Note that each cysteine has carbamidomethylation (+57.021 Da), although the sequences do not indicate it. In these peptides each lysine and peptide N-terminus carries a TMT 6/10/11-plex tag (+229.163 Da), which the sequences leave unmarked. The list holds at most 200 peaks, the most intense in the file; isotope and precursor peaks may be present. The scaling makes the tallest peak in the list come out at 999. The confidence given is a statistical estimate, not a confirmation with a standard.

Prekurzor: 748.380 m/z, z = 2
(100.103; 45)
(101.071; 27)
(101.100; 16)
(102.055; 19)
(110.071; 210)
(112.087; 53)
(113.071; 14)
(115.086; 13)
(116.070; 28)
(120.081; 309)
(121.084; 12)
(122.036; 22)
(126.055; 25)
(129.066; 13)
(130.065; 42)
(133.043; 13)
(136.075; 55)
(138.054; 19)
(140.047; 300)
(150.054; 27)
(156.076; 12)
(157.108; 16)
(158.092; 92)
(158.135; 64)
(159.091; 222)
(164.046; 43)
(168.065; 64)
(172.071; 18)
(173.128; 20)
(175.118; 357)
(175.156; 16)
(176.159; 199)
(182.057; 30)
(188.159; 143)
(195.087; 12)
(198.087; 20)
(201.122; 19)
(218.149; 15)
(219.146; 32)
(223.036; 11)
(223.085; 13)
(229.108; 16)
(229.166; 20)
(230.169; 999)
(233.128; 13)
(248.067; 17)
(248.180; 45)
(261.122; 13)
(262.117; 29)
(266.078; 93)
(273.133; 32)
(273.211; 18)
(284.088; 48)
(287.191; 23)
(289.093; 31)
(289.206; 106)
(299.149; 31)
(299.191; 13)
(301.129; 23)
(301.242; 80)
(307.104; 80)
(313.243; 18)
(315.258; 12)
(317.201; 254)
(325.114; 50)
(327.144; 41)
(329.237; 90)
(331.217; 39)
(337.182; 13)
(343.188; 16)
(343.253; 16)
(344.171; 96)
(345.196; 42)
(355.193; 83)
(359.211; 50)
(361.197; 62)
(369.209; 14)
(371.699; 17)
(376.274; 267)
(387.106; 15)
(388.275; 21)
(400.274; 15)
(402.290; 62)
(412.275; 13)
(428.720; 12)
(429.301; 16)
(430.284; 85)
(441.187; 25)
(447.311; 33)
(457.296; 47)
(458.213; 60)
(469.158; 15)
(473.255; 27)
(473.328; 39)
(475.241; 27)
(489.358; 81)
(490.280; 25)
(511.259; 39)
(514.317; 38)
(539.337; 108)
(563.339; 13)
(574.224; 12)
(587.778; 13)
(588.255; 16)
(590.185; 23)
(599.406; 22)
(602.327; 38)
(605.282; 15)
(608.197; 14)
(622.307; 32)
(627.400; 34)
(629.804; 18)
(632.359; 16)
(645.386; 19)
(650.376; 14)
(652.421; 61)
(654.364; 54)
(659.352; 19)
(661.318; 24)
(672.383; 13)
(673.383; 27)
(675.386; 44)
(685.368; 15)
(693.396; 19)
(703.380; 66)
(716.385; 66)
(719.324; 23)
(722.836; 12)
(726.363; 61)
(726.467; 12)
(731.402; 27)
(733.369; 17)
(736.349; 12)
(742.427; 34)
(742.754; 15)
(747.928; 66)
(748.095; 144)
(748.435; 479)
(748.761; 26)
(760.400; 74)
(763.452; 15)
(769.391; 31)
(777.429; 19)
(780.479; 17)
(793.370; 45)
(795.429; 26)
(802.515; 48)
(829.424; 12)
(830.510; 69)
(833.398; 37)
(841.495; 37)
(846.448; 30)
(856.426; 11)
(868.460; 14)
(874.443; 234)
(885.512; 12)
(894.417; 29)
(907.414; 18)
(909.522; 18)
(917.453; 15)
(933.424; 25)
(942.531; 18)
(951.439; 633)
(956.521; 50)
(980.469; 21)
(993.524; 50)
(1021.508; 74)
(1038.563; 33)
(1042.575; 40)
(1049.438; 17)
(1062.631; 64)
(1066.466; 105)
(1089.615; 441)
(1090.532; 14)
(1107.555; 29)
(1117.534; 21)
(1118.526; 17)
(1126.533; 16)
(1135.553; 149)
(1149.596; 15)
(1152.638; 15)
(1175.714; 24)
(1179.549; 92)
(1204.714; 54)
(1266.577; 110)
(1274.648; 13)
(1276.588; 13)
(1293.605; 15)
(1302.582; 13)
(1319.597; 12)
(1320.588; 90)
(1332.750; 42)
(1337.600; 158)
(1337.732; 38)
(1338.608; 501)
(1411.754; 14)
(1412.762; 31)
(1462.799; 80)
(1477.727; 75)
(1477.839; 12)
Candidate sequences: {"SLDGTGNFNWR": "99%"}
Formula: C63[13C]4H99N18[15N]O20; Calculated mass: 1494.7418 Da; Bond coverage: 10 of 10; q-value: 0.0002; Protein match: C2 domain-containing protein (NEMVEDRAFT_v1g2605, A7T6V2); Position in protein: 18-28; Observed mass: 1494.745 Da; Residues the ladder does not order: none
Fragment assignments: y1 175.118 | y2 361.197 | y3 475.241 | y4 622.307 | y5 736.349 | y6 793.370 | y7 894.417 | y8 951.439 | y9 1066.466 | y10 1179.549 | b1 317.201 | b2 430.284 | b4 602.327 | b5 703.380 | b6 760.400 | b7 874.443 | b8 1021.508 | b9 1135.553 | y1-H2O 157.108 | y1-NH3 158.092 | y2-H2O 343.188 | y2-NH3 344.171 | y3-NH3 458.213 | y4-NH3 605.282 | y5-NH3 719.324 | y8-H2O 933.424 | y9-NH3 1049.438 | b2-H2O 412.275 | b5-H2O 685.368 | b7-H2O 856.426 | b9-H2O 1117.534 | a1 289.206 | a2 402.290 | a5 675.386 | a7 846.448 | a9 1107.555 | imm(R-NH3) 112.087 | imm(F) 120.081 | imm(W) 159.091 | cleaved tag 230.169 | imm(F) 13C 121.084

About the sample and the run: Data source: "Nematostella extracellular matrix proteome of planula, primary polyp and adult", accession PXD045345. Origin (species): Nematostella vectensis. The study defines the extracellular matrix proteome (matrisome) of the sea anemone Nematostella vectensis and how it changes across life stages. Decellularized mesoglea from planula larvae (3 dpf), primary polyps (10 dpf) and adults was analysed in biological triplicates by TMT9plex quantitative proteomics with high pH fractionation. Experimental condition: material: decellularized mesoglea (extracellular matrix). For digestion, trypsin was used. Measured on Q Exactive.